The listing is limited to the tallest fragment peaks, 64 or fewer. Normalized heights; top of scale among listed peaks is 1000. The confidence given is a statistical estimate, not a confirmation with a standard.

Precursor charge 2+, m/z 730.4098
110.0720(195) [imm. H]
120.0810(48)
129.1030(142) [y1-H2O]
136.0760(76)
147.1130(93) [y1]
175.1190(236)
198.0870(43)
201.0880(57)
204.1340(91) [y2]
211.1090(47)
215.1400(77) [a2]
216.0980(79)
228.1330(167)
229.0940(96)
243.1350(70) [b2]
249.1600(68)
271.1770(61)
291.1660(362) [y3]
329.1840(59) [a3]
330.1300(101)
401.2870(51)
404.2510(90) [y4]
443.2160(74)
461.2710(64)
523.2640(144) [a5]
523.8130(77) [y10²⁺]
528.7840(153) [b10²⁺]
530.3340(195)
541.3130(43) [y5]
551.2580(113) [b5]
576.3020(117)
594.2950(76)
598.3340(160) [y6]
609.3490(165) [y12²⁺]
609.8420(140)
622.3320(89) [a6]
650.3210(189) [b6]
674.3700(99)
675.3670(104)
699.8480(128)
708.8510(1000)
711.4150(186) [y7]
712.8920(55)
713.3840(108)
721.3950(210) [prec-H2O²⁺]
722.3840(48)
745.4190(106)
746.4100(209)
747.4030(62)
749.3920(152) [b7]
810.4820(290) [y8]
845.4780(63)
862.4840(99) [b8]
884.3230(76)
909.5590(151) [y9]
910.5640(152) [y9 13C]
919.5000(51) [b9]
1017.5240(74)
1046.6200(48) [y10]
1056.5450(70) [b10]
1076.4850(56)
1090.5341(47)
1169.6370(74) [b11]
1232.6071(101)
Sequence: LENGHVVLGHISGK (highly likely, 90%)
Elemental formula: C64H106N20O19 | Calculated mass: 1458.7943 Da | Precursor mass error: +7.3 ppm | Bonds covered: 11 of 13 | Source protein: Translation initiation factor IF-1 (infA, Q2SU48) | Position in protein: 26-39 | Organism: Burkholderia thailandensis

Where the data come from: Species listed for the study: Homo sapiens and Burkholderia thailandensis. Conditions of this sample: extract: total lysate (input); fraction: gel band 10. Proteolysis: trypsin. Which instrument? Q Exactive.